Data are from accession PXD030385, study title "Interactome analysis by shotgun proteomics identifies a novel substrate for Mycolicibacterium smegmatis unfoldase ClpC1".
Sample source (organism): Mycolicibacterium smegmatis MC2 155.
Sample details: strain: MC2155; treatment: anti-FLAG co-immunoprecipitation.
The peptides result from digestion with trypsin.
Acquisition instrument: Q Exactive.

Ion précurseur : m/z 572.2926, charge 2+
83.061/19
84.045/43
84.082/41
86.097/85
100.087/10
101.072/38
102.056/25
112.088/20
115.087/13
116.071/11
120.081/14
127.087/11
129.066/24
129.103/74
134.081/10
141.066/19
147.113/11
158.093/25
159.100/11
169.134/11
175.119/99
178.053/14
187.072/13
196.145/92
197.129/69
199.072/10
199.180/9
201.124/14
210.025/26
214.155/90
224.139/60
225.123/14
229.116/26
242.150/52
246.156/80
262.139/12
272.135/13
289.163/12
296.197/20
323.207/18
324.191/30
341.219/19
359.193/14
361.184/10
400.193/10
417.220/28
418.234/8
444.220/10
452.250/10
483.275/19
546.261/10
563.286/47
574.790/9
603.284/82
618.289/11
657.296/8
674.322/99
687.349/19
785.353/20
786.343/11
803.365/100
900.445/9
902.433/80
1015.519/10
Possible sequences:
1) QLVEAGEQNR (99%)
PTMs: none | Intensity explained: 64% | Bonds covered: 9 of 9 | From protein: ESX-1 secretion system protein EccA1 (eccA1, A0QNI9) | Position in protein: 524-533 | Neutral mass: 1142.571 Da
Annotated peaks:
Imm-E-H2O 84.05
Imm-L/I 86.10
a1+ 101.07
Imm-E 102.06
Imm-R-NH3 112.09
internal AG 129.07
y1-NH3+ 158.09
y1+ 175.12
internal GE 187.07
internal VE-CO 201.12
a2+ 214.16
b2-H2O+ 224.14
b2-NH3+ 225.12
internal VE 229.12
b2+ 242.15
y2-NH3+ 272.14
y2+ 289.16
b3-H2O+ 323.21
b3-NH3+ 324.19
b3+ 341.22
y3-NH3+ 400.19
y3+ 417.22
b4-H2O+ 452.25
y4+ 546.26
precursor-H2O++ 563.29
y5+ 603.28
y6-NH3+ 657.30
y6+ 674.32
y7-H2O+ 785.35
y7-NH3+ 786.34
y7+ 803.37
y8+ 902.43
y9+ 1015.52